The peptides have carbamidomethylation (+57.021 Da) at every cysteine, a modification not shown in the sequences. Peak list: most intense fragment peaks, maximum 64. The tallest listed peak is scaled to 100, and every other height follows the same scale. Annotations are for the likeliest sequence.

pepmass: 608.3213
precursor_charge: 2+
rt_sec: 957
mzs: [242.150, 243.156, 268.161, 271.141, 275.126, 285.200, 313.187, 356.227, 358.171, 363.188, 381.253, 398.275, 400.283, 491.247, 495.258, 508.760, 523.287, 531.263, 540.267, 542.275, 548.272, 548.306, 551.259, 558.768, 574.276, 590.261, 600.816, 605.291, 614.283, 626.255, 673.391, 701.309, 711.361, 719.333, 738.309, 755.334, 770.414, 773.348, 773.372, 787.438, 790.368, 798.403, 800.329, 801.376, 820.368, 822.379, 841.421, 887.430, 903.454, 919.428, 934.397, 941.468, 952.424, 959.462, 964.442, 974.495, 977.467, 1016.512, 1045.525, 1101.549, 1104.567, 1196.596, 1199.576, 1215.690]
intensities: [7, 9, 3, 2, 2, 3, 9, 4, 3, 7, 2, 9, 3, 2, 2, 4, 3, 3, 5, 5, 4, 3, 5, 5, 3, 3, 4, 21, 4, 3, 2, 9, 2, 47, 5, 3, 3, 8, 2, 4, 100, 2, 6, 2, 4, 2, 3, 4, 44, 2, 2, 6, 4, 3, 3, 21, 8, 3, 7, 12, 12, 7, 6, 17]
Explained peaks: 363.188: y3, 491.247: y4, 548.272: y5, 605.291: y6, 719.333: y7, 790.368: y8, 903.454: y9, 974.495: y10, 1045.525: y11, 242.150: b3, 313.187: b4, 773.348: y8-NH3
First choice: LGAALANGGQSEK [99%]
Elemental formula: C50H86N16O19
Precursor mass error: +2.1 ppm
Order not fixed by the main ion series: L1-G2, S11-K13

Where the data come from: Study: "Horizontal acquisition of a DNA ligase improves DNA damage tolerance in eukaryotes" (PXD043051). The analysed material came from Adineta vaga. Digested with trypsin. Mass spectrometer: timsTOF Pro.